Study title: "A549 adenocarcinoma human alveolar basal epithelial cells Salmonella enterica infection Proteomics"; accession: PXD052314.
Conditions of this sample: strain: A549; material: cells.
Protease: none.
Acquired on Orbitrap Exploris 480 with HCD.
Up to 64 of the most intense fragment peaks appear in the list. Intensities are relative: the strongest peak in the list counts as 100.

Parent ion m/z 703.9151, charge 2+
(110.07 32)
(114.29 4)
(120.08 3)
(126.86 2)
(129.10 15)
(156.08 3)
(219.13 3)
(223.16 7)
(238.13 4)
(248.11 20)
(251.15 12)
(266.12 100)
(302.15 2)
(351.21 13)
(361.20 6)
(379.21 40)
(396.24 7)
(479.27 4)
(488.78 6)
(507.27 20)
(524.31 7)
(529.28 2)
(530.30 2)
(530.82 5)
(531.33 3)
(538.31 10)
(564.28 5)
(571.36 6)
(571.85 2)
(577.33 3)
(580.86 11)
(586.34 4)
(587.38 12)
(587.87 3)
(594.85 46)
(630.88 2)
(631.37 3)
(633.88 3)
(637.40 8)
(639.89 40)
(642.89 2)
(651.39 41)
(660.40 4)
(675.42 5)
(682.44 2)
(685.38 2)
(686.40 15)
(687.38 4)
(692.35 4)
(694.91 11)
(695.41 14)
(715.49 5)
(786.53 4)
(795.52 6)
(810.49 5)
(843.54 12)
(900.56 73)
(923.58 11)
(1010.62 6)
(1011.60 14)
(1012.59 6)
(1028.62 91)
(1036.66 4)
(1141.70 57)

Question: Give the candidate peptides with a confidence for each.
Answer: GAHLQGGAKRVIIS 0.99

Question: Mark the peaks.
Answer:
ion	m/z
immonium H	110.07
y(2)	219.13
int HL-CO	223.16
a(3)	238.13
b(3)-H2O	248.11
int HL	251.15
b(3)	266.12
b(7)-H2O++	302.15
a(4)	351.21
b(4)-H2O	361.20
b(4)	379.21
a(5)	479.27
b(10)++	488.78
b(5)	507.27
b(11)++	538.31
b(6)	564.28
y(11)++	571.36
b(12)-NH3++	586.34
b(12)++	594.85
y(12)-H2O++	630.88
y(12)-NH3++	631.37
y(12)++	639.89
b(13)++	651.39
b(8)	692.35
prec-H2O++	694.91
prec-H2O++ M+1	695.41
y(6)	715.49
y(8)	843.54
y(9)	900.56
y(10)-H2O	1010.62
y(10)-NH3	1011.60
y(10)	1028.62
y(11)	1141.70

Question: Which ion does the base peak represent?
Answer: At m/z 266.12: b(3), corresponding to the first 3 residues (GAH), charge 1+.

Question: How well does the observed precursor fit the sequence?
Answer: Error in ppm: +0.2 (calculated m/z 703.9150).